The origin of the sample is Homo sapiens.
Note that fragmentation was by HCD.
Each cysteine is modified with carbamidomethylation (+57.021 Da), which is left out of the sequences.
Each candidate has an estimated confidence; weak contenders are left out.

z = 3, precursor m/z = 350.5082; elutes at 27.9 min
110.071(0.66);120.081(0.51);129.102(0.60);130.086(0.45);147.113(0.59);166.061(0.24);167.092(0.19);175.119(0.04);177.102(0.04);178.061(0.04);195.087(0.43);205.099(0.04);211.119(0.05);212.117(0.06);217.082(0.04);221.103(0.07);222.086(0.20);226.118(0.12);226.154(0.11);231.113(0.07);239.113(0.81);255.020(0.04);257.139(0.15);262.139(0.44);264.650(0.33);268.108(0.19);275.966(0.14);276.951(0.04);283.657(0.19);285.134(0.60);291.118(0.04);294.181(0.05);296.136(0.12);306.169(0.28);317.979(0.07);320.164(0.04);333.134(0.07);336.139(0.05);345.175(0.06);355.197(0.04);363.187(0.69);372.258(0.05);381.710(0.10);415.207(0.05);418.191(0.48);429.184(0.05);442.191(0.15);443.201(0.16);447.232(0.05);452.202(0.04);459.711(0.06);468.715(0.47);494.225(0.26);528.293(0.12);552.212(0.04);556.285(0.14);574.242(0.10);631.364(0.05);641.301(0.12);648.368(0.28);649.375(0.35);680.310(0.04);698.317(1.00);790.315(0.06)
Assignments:
147.113 → y1
262.139 → y2
363.187 → y3
494.225 → y4
641.301 → y5
698.317 → y6
418.191 → y7^2+
468.715 → y8^2+
556.285 → b5
452.202 → b8^2+
129.102 → y1-H2O
130.086 → y1-NH3
345.175 → y3-H2O
680.310 → y6-H2O
459.711 → y8-H2O^2+
443.201 → b8-H2O^2+
528.293 → a5
167.092 → int(HG-CO)
177.102 → int(GF-CO)
195.087 → int(HG)
205.099 → int(GF)
211.119 → int(TH-CO)
217.082 → int(TD)
221.103 → int(TH-H2O)
239.113 → int(TH)
296.136 → int(THG)
336.139 → int(GFM)
110.071 → immonium H
120.081 → immonium F
Likeliest peptide: LTHGFMTDK
How sure: firm
Modifications: none | Molecular formula: C46H72N12O14S | Precursor error: +1.5 ppm | Share of listed intensity explained: 66% | Bonds covered: 8 of 8 | Precursor neutral mass: 1048.503 Da | Stretches of unproven order: none